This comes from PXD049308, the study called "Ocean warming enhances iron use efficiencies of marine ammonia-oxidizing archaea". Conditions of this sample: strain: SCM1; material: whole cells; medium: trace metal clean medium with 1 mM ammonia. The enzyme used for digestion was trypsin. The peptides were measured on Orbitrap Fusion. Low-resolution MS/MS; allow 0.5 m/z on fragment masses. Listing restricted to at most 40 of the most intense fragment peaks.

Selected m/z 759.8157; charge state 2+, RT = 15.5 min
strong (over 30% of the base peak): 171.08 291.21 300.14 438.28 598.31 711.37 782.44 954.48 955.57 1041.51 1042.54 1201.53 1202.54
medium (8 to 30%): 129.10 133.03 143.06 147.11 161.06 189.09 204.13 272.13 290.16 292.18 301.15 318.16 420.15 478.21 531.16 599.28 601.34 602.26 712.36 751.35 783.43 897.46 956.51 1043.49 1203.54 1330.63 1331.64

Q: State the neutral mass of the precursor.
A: 1517.617 Da = 2 × (m/z − 1.00728).

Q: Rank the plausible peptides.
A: STEC[Carbamidomethyl]SGDALC[Carbamidomethyl]FSGK
ID confidence: very high
Runners-up: none

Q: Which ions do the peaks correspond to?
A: 1041.51 y10 | 954.48 y9 | 598.31 y5 | 1042.54 y10 M+1 | 1201.53 y11 | 291.21 y3 | 1202.54 y11 M+1 | 171.08 b2-H2O | 300.14 b3-H2O | 782.44 y7 | 438.28 y4 | 955.57 y9 M+1 | 711.37 y6 | 204.13 y2 | 897.46 y8 | 599.28 y5 M+1 | 189.09 b2 | 161.06 a2 | 290.16 a3 | 1330.63 y12 | 712.36 y6 M+1 | 783.43 y7 M+1 | 318.16 b3 | 129.10 y1-H2O | 478.21 b4 | 147.11 y1 | 601.34 y11++ | 1331.64 y12 M+1

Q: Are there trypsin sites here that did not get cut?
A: Zero.

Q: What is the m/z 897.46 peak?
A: Ion y8 is the peak at m/z 897.46: the last 8 residues (DALCFSGK), charge 1+.

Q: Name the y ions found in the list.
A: y1, y2, y3, y4, y5, y6, y7, y8, y9, y10, y11 and y12.

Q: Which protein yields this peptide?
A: Excalibur domain protein (Nmar_1467, A9A3V1), residues 76 to 89.